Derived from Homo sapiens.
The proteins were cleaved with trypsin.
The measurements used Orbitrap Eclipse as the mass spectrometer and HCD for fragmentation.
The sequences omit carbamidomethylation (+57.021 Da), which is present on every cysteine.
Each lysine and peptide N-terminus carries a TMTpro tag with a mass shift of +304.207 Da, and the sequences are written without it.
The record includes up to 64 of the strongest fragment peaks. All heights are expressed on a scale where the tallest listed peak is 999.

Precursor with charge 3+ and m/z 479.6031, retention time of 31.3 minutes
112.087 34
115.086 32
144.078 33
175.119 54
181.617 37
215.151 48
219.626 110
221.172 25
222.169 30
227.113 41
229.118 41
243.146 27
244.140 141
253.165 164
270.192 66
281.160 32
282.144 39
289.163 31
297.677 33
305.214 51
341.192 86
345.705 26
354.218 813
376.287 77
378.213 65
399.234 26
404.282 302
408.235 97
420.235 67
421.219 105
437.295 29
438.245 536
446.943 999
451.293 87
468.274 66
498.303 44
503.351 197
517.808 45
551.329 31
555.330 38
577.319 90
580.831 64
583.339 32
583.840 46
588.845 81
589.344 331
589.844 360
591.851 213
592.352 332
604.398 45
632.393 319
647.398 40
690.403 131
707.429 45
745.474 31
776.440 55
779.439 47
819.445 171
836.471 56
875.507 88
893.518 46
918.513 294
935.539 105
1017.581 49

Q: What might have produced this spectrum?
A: VVELRPPS(ph)R - confident

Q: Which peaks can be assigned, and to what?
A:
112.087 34 imm. R-17
115.086 32 ?
144.078 33 ?
175.119 54 y1
181.617 37 ?
215.151 48 ?
219.626 110 y4-98(2+)
221.172 25 ?
222.169 30 ?
227.113 41 ?
229.118 41 internal-VE
243.146 27 ?
244.140 141 y2-98
253.165 164 ?
270.192 66 internal-LR
281.160 32 ?
282.144 39 ?
289.163 31 ?
297.677 33 y5-98(2+)
305.214 51 whole tag
341.192 86 y3-98
345.705 26 ?
354.218 813 y6-98(2+)
376.287 77 a1
378.213 65 ?
399.234 26 internal-ELR
404.282 302 b1
408.235 97 ?
420.235 67 ?
421.219 105 ?
437.295 29 ?
438.245 536 y4-98
446.943 999 precursor-98(3+)
451.293 87 b5(2+)
468.274 66 y8-98(2+)
498.303 44 internal-VELR
503.351 197 b2
517.808 45 ?
551.329 31 ?
555.330 38 ?
577.319 90 ?
580.831 64 ?
583.339 32 ?
583.840 46 ?
588.845 81 ?
589.344 331 ?
589.844 360 ?
591.851 213 ?
592.352 332 ?
604.398 45 a3
632.393 319 b3
647.398 40 ?
690.403 131 ?
707.429 45 y6-98
745.474 31 b4
776.440 55 ?
779.439 47 ?
819.445 171 ?
836.471 56 y7-98
875.507 88 ?
893.518 46 ?
918.513 294 ?
935.539 105 y8-98
1017.581 49 ?

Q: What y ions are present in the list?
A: y1.

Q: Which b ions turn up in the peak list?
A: b1, b2, b3, b4 and b5.

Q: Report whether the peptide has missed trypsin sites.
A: No, none.